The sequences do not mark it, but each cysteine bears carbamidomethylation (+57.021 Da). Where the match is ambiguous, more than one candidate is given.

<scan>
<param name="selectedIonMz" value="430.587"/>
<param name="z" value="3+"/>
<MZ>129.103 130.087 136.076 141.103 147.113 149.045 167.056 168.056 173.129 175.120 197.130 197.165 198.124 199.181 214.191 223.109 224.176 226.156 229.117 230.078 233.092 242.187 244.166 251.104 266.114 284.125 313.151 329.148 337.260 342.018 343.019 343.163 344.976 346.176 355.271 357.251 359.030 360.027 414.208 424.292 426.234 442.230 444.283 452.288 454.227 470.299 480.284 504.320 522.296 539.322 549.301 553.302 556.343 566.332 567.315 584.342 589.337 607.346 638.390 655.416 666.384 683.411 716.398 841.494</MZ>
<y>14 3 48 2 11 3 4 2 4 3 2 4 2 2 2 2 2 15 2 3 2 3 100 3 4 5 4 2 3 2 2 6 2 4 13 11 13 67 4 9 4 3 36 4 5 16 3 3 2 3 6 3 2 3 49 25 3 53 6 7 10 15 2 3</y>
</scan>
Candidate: KLIDNVYSLPK
Probability correct: 0.99
Backbone bonds with an ion: 9 of 10
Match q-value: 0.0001
From protein: glutathione transferase (LOC113497263, A0A7E5VWQ0)
Location: 182-192
Protein's organism: Trichoplusia ni
Neutral mass: 1288.739 Da
Ion assignments: [(129.103, "y1-H2O"), (130.087, "y1-NH3"), (136.076, "imm(Y)"), (147.113, "y1"), (214.191, "a2"), (223.109, "internal YS-CO"), (224.176, "b2-H2O"), (226.156, "y2-H2O"), (229.117, "internal ID"), (230.078, "internal DN"), (233.092, "internal YS-H2O"), (242.187, "b2"), (244.166, "y2"), (251.104, "internal YS"), (329.148, "internal DNV"), (337.260, "b3-H2O"), (343.163, "internal IDN"), (355.271, "b3"), (357.251, "y3"), (442.230, "internal IDNV"), (444.283, "y4"), (452.288, "b4-H2O"), (470.299, "b4"), (556.343, "a5"), (566.332, "b5-H2O"), (567.315, "b5-NH3"), (584.342, "b5"), (589.337, "y5-H2O"), (607.346, "y5"), (655.416, "a6"), (666.384, "b6-NH3"), (683.411, "b6")]

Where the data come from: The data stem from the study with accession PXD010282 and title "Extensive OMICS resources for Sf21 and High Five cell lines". Species in the dataset: Spodoptera frugiperda and Trichoplusia ni. Experimental condition: strain: High Five; material: cells; extract: tryptic peptides, high pH reversed-phase prefractionated; method: MaxQuant Andromeda peak list, HCD FTMS. Protease: trypsin. Charge deconvolution was applied to those fragments whose charge was readable.